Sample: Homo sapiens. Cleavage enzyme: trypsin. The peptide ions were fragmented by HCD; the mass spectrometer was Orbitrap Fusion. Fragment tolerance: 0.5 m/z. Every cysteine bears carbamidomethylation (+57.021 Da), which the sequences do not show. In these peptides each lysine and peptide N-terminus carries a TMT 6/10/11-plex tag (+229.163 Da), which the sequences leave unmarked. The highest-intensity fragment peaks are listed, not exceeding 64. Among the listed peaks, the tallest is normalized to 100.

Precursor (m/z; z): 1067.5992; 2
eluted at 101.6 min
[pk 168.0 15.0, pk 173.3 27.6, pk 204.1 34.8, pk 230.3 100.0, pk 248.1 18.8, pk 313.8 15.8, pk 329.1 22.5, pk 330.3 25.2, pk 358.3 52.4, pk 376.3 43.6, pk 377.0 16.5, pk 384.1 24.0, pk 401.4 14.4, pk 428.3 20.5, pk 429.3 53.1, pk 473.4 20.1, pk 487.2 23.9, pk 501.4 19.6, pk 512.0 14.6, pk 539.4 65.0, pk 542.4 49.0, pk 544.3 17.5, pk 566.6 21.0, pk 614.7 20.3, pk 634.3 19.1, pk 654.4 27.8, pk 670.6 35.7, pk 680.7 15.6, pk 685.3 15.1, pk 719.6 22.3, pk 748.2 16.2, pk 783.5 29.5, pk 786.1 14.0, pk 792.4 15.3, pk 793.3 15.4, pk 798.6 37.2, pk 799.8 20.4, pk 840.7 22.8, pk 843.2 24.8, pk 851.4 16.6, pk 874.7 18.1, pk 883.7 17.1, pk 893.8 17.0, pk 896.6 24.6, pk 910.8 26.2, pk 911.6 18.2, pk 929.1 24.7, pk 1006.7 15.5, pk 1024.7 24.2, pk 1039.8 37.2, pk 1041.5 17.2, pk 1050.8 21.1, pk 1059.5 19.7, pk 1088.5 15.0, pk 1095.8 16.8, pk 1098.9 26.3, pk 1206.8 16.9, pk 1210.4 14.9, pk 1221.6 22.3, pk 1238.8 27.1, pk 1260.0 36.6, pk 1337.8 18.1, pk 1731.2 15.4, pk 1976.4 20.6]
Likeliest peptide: QALQQLQAQLEDYK
Probability correct: 0.99
Molecular formula: C89[13C]8H158N22[15N]2O29
Mass error: +0.1 ppm
Intensity explained: 39%
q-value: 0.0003
Source protein: Cingulin (CGN, Q9P2M7)
Residues: 867-880
Organism: Homo sapiens
Order not shown by the fragments: none
Fragment assignments: 330.3 -> a1, 358.3 -> b1, 376.3 -> y1, 401.4 -> a2, 429.3 -> b2, 539.4 -> y2, 542.4 -> b3, 654.4 -> y3, 670.6 -> b4, 783.5 -> y4, 798.6 -> b5, 799.8 -> b5 13C, 896.6 -> y5, 911.6 -> b6, 1024.7 -> y6, 1039.8 -> b7, 1206.8 -> y8-NH3, 1221.6 -> b9-NH3, 1238.8 -> b9